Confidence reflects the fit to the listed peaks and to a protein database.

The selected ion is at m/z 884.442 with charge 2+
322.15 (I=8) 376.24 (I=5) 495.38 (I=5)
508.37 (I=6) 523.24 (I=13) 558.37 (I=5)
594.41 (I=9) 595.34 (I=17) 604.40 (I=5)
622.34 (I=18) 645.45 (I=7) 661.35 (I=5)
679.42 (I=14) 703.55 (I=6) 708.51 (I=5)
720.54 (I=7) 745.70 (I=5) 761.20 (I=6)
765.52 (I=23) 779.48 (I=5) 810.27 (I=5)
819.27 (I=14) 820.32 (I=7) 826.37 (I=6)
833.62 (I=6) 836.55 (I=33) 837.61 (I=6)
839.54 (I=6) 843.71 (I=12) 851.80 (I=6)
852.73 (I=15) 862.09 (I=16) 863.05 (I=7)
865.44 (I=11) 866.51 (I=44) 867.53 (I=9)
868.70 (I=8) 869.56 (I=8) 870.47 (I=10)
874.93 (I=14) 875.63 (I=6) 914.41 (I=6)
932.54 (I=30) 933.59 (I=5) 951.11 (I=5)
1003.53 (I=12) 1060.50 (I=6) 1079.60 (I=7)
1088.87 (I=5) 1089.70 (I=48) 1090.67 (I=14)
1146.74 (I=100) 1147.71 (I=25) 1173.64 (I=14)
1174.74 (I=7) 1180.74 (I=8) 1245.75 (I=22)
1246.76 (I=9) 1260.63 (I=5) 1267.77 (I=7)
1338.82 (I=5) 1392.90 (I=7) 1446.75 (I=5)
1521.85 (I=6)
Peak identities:
y2: 322.15
b3: 376.24
a4: 495.38
y4: 508.37
b4: 523.24
a5: 594.41
y5: 595.34
b5-H2O: 604.40
b5: 622.34
b6-H2O: 661.35
b6: 679.42
y6: 708.51
y7: 765.52
y8: 836.55
y8 isotope: 837.61
prec-H2O++: 875.63
b9: 932.54
b9 isotope: 933.59
b10: 1003.53
b11: 1060.50
y11: 1089.70
y11 isotope: 1090.67
y12: 1146.74
y12 isotope: 1147.71
b12: 1173.64
b12 isotope: 1174.74
y13: 1245.75
y13 isotope: 1246.76
b13: 1260.63
y14: 1392.90
b15: 1446.75
y15: 1521.85
Call: VM[+15.9949]EFVGPGVAGLSADFR
Probability: 99%
PTMs: oxidation on M2; Molecular formula: C79H122N20O24S; Cleavages seen: 11 of 16; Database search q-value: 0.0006; Species: Butyrivibrio fibrisolvens; Observed mass: 1766.869 Da; Order taken from the database: V1-M2, P7-V9, A14-D15, F16-R17

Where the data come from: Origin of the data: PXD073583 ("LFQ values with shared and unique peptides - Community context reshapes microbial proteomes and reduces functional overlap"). Experimental condition: medium: YCFA medium. The protease here was trypsin. Spectra were acquired by CID fragmentation. Expect fragment mass errors of up to 0.5 m/z.